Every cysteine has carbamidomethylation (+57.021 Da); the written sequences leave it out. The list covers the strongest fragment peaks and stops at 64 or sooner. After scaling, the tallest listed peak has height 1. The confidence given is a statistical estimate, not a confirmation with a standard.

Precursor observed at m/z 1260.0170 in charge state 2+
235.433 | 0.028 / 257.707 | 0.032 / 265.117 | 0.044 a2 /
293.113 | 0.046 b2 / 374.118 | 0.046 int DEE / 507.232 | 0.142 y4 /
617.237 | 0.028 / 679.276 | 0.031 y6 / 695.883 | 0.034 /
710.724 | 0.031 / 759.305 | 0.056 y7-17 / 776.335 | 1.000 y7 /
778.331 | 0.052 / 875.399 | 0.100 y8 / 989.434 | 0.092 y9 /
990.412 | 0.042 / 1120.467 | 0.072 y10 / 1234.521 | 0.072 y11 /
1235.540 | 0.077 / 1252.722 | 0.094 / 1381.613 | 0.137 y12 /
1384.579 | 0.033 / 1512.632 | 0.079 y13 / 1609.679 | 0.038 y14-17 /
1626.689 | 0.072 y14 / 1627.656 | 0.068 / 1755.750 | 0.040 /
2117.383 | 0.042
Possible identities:
1. EYVDEEQNMFNMNVPGDNMSR (very high, 99%)
Modifications: none | Elemental formula: C103H155N29O39S3 | Theoretical neutral mass: 2518.0199 Da | Error: -0.2 ppm | Stretches of unproven order: E1-Y2, V3-Q7, G16-D17, N18-R21

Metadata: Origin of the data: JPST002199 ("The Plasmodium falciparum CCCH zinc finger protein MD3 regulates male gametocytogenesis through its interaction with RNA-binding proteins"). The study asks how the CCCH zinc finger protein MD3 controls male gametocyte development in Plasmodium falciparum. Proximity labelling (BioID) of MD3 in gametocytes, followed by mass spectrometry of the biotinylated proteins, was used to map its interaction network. Experimental condition: organism: Plasmodium falciparum. The peptides come from proteins digested with trypsin. The method of fragmentation was HCD.